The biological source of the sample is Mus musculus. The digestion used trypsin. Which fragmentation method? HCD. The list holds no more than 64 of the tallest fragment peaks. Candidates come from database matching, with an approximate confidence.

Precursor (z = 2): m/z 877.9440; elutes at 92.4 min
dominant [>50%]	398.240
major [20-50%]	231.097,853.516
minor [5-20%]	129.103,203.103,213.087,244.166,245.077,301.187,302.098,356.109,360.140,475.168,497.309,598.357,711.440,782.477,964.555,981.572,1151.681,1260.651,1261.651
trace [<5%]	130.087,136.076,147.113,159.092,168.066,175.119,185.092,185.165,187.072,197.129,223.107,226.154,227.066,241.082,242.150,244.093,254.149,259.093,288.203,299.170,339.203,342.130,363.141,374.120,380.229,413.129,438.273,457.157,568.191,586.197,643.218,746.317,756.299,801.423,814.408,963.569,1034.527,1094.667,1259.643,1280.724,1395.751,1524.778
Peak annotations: y1-H2O = 129.103, y1-NH3 = 130.087, y1 = 147.113, int(EG) = 187.072, int(VP) = 197.129, a2 = 203.103, b2-H2O = 213.087, y2-H2O = 226.154, int(ED-H2O) = 227.066, b2 = 231.097, int(EE-H2O) = 241.082, int(LQ) = 242.150, y2 = 244.166, int(ED) = 245.077, int(VPG) = 254.149, int(EE) = 259.093, int(GLQ) = 299.170, y3 = 301.187, int(DEG) = 302.098, b3-H2O = 342.130, int(EED-H2O) = 356.109, b3 = 360.140, int(EED) = 374.120, y4-H2O = 380.229, y4 = 398.240, b4-H2O = 457.157, b4 = 475.168, y5 = 497.309, b5-H2O = 586.197, y6 = 598.357, b6-H2O = 643.218, y7 = 711.440, b7-H2O = 756.299, y8 = 782.477, y9 = 853.516, y10-H2O = 963.569, y10-NH3 = 964.555, y10 = 981.572, y11 = 1094.667, y12 = 1151.681, y13 = 1280.724, y14 = 1395.751, y15 = 1524.778
Best hit: TEEDEGLQAALTVPGPK [99%]
PTMs: none
Molecular formula: C75H123N19O29
Intensity explained: 84%
Cleavages seen: 15 of 16
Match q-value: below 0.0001
Species: Mus musculus
Observed mass: 1753.873 Da
Residues whose order the peaks leave open: T1-E2